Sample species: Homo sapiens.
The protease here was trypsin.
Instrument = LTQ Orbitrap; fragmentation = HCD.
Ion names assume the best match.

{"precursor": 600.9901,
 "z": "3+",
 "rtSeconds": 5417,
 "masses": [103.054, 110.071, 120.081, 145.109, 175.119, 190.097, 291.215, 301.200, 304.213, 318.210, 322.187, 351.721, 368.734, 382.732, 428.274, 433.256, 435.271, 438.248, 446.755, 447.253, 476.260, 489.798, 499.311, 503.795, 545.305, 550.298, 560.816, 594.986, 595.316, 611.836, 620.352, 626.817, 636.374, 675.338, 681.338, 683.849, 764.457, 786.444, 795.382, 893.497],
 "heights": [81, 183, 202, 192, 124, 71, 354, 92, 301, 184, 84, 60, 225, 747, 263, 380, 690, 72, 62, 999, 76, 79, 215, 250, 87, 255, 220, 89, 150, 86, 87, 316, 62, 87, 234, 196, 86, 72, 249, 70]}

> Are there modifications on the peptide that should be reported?
Yes. Modification entry: an iTRAQ 4-plex tag on the N-terminus and an iTRAQ 4-plex tag on K2.

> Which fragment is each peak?
175.119 (y1 +R) | 322.187 (y2 +F) | 435.271 (y3 +L) | 550.298 (y4 +D) | 681.338 (y5 +M) | 795.382 (y6 +N) | 318.210 (b3^2+ +[iTRAQ4plex]-AK[iTRAQ4plex]F) | 764.457 (b4 +E) | 382.732 (b4^2+) | 893.497 (b5 +E) | 447.253 (b5^2+) | 503.795 (b6^2+ +L) | 560.816 (b7^2+ +N) | 683.849 (b9^2+ +MD) | 438.248 (b5-H2O^2+) | 675.338 (b9-NH3^2+) | 594.986 (prec-H2O^3+) | 595.316 (prec-NH3^3+) | 120.081 (Imm-F) | 145.109 (tag ion)

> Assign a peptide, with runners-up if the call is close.
[iTRAQ4plex]-AK[iTRAQ4plex]FEELNMDLFR, confident, 99%

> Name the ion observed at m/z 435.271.
The annotation at m/z 435.271 is y3, which stands for the last 3 residues (LFR), charge 1+.

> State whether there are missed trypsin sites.
1, on the C-terminal side of K2.